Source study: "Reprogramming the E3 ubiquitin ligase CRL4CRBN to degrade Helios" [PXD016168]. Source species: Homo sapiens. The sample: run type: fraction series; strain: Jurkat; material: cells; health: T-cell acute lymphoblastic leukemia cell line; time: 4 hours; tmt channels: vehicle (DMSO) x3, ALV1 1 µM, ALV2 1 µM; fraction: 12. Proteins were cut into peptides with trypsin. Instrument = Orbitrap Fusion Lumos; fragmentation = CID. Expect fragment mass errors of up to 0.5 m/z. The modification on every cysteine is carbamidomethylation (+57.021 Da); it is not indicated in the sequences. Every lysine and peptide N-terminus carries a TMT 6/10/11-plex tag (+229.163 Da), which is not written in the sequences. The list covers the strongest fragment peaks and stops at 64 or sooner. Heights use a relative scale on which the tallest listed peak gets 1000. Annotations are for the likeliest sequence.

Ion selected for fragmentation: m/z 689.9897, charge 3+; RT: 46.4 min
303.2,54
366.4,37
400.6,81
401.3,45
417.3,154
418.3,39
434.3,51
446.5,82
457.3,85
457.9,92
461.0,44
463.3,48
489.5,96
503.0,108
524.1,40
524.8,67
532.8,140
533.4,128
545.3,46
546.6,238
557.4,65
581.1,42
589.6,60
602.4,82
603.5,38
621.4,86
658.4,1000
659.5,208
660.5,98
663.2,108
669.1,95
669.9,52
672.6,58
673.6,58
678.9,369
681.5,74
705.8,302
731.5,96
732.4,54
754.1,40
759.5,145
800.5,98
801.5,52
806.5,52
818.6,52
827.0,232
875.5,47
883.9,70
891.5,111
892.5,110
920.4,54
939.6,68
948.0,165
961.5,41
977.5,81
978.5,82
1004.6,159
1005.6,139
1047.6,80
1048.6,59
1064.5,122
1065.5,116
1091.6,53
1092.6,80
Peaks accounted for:
y2: 303.2
y3: 417.3
y4: 545.3
y6: 806.5
y7: 920.4
y8: 977.5
y8²⁺: 489.5
y9: 1064.5
y9²⁺: 532.8
b2: 434.3
b4: 602.4
b5: 731.5
b7: 1004.6
b8: 1091.6
b8²⁺: 546.6
b11²⁺: 705.8
b6 or y15²⁺: 891.5
y3+i: 418.3
b4+i: 603.5
b5+i: 732.4
Suggested sequence: GFPAECISGNM(ox)NQNQR (high, 99%)
Calculated mass: 2066.9465 Da
Precursor error: +0.4 ppm
Intensity explained: 29%
Source protein: Probable ATP-dependent RNA helicase DDX20 (DDX20, Q9UHI6)
Residues: 333-348
Species: Homo sapiens
Neutral mass: 2066.947 Da
Residues the ladder does not order: G1-F2, P3-A4, C6-I7, Q15-R16